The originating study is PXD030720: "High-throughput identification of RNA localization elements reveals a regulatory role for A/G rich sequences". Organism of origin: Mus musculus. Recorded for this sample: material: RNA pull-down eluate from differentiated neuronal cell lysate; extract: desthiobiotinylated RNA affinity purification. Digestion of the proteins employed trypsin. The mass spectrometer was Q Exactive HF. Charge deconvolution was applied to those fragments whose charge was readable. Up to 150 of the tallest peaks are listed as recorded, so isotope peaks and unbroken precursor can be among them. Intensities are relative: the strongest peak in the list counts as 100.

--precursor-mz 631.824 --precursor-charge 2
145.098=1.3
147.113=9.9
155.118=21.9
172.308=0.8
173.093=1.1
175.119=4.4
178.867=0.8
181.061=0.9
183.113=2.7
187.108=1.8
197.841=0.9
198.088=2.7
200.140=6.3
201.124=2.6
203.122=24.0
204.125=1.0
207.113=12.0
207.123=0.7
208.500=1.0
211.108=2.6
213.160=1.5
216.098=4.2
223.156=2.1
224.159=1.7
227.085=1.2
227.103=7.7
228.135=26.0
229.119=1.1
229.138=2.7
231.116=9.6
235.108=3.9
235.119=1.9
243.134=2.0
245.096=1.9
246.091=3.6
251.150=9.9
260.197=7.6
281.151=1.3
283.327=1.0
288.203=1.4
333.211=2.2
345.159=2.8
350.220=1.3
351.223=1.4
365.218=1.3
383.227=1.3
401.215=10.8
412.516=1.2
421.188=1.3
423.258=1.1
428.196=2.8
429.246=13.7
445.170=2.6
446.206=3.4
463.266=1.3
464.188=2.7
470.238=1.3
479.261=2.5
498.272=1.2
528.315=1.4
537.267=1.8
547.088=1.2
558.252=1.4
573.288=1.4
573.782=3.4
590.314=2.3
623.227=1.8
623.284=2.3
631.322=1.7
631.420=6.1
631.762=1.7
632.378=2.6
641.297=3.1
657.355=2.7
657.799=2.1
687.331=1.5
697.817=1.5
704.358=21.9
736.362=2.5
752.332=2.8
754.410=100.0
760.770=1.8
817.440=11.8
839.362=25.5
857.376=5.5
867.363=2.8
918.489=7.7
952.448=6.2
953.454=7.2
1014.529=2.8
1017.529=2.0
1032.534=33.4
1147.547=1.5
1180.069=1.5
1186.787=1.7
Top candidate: VMNTINQSDIK (confident)
Mods: none; Chemical formula: C52H91N15O19S; Calculated monoisotopic mass: 1261.6336 Da; Backbone bonds with an ion: 7 of 10; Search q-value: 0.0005; Source protein: Pre-mRNA cleavage complex 2 protein Pcf11 (Pcf11, G3X9Z4); Protein positions: 319-329; Specificity: one end was not made by the enzyme
Peaks accounted for:
147.113	y1
203.122	a2
204.125	a2 M+1
231.116	b2
260.197	y2
345.159	b3
428.196	b4-H2O
445.170	NQSD internal
446.206	b4
573.288	y5-NH3
573.782	y10-NH3²⁺
590.314	y5
687.331	y6-NH3
704.358	y6
817.440	y7
918.489	y8
1014.529	y9-H2O
1032.534	y9